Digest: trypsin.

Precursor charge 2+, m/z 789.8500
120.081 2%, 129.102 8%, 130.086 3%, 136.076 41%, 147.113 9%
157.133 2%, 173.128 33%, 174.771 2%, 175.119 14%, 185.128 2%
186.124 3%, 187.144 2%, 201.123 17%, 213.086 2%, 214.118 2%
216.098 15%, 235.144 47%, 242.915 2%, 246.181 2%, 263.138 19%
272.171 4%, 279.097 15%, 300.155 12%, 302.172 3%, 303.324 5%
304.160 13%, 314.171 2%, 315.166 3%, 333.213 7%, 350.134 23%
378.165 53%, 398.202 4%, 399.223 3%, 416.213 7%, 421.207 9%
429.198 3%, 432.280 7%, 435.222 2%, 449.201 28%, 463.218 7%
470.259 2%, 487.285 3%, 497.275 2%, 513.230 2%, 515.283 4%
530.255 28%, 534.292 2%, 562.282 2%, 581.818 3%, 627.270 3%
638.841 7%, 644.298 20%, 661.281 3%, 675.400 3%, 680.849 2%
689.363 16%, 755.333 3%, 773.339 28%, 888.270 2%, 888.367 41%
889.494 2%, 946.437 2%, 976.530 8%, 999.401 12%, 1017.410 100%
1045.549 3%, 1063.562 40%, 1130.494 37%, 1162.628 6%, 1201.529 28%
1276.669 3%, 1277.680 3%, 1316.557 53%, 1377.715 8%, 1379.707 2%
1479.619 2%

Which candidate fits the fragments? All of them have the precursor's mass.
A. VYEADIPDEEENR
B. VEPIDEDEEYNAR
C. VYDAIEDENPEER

The answer is C. How many b and y ions does each candidate match? 6 for A, 3 for B and 15 for C.

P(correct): 99%
Fragment matches:
immonium Y: 136.076
int. AI-28: 157.133
y1: 175.119
int. AI: 185.128
a2: 235.144
b2: 263.138
int. YD: 279.097
int. DAI: 300.155
y2: 304.160
int. AIE: 314.171
int. YDA: 350.134
b3: 378.165
a4: 421.207
int. DAIE: 429.198
b4: 449.201
int. YDAI: 463.218
y4-17: 513.230
y4: 530.255
a5: 534.292
b5: 562.282
y5-17: 627.270
y5: 644.298
y6-18: 755.333
y6: 773.339
y7: 888.367
y8-18: 999.401
y8: 1017.410
y9: 1130.494
y10: 1201.529
y11: 1316.557
y12: 1479.619